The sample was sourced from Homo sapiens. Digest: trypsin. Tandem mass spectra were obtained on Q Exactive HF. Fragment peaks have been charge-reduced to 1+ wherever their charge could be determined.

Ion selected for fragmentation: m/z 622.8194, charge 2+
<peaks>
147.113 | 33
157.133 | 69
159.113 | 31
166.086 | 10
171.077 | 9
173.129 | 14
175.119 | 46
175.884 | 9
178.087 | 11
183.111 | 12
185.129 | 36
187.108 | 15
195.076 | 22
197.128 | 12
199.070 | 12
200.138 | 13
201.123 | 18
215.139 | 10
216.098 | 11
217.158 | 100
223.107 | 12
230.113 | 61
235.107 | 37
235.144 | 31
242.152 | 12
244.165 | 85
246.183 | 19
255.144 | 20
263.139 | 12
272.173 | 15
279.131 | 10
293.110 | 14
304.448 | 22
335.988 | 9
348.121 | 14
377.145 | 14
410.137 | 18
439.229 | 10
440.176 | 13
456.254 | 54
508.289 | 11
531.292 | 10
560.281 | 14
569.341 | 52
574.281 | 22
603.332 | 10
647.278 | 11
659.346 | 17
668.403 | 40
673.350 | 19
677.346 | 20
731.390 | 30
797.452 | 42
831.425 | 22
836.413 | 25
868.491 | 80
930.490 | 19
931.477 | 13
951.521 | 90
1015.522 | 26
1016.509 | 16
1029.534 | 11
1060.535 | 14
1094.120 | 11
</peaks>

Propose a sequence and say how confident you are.
TQM[Oxidation]AEVLPSPR (secure, 99%)

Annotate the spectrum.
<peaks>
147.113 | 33 ?
157.133 | 69 ?
159.113 | 31 ?
166.086 | 10 ?
171.077 | 9 ?
173.129 | 14 ?
175.119 | 46 y1
175.884 | 9 ?
178.087 | 11 ?
183.111 | 12 ?
185.129 | 36 ?
187.108 | 15 ?
195.076 | 22 ?
197.128 | 12 ?
199.070 | 12 ?
200.138 | 13 ?
201.123 | 18 ?
215.139 | 10 ?
216.098 | 11 ?
217.158 | 100 ?
223.107 | 12 ?
230.113 | 61 b2
235.107 | 37 ?
235.144 | 31 ?
242.152 | 12 ?
244.165 | 85 ?
246.183 | 19 ?
255.144 | 20 y2-17
263.139 | 12 ?
272.173 | 15 y2
279.131 | 10 ?
293.110 | 14 ?
304.448 | 22 ?
335.988 | 9 ?
348.121 | 14 int. M[Oxidation]AE
377.145 | 14 b3
410.137 | 18 ?
439.229 | 10 y4-17
440.176 | 13 ?
456.254 | 54 y4
508.289 | 11 ?
531.292 | 10 ?
560.281 | 14 ?
569.341 | 52 y5
574.281 | 22 ?
603.332 | 10 ?
647.278 | 11 ?
659.346 | 17 ?
668.403 | 40 y6
673.350 | 19 ?
677.346 | 20 ?
731.390 | 30 ?
797.452 | 42 y7
831.425 | 22 ?
836.413 | 25 ?
868.491 | 80 y8
930.490 | 19 ?
931.477 | 13 ?
951.521 | 90 y9-64
1015.522 | 26 y9
1016.509 | 16 ?
1029.534 | 11 ?
1060.535 | 14 ?
1094.120 | 11 ?
</peaks>

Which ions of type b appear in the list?
b2 and b3.